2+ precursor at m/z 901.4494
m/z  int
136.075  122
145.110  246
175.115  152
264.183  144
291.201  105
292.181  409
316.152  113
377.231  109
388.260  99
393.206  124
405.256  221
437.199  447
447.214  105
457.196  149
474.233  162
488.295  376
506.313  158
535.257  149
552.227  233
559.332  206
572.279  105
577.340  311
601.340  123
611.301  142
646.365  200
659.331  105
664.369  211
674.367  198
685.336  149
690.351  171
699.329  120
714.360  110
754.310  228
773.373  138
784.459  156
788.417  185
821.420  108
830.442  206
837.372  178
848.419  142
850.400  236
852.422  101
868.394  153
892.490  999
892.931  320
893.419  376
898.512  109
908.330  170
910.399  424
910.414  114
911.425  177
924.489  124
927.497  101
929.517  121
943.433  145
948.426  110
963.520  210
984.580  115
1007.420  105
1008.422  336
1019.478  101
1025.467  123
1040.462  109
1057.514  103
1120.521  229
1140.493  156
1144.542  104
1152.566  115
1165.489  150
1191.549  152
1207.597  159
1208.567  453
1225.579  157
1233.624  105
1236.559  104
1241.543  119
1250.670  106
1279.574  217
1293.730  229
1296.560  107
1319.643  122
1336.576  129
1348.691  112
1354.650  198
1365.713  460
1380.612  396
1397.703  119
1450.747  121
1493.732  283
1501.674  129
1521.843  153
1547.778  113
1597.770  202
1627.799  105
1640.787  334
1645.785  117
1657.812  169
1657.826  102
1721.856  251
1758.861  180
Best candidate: (itraq4)-FLTASLDAMRDIC(mmts)R
Confidence: weak
Also possible: (itraq4)-FLTASIDAMRDIC(mmts)R, weak
Neutral mass: 1800.884 Da
Peak annotations under the best match:
145.110  intact tag
264.183  a_1
292.181  b_1
316.152  SLD internal
405.256  b_2
437.199  y_3
488.295  b_3-H2O
506.313  b_3
552.227  y_4
559.332  b_4-H2O
577.340  b_4
646.365  b_5-H2O
664.369  b_5
699.329  y_12 2+
892.490  b_7
892.931  precursor-NH3 2+
910.399  y_7
963.520  b_8
1007.420  y_8-H2O
1008.422  y_8-NH3
1120.521  y_9-H2O
1233.624  b_10-NH3
1250.670  b_10
1279.574  y_11-NH3
1348.691  b_11-NH3
1365.713  b_11
1380.612  y_12-NH3
1627.799  b_13

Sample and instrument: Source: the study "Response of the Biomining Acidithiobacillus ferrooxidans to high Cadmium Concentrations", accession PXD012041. In terms of species, the sample is from Acidithiobacillus ferrooxidans ATCC 53993. The proteins underwent trypsin digestion. Measured on TripleTOF 5600.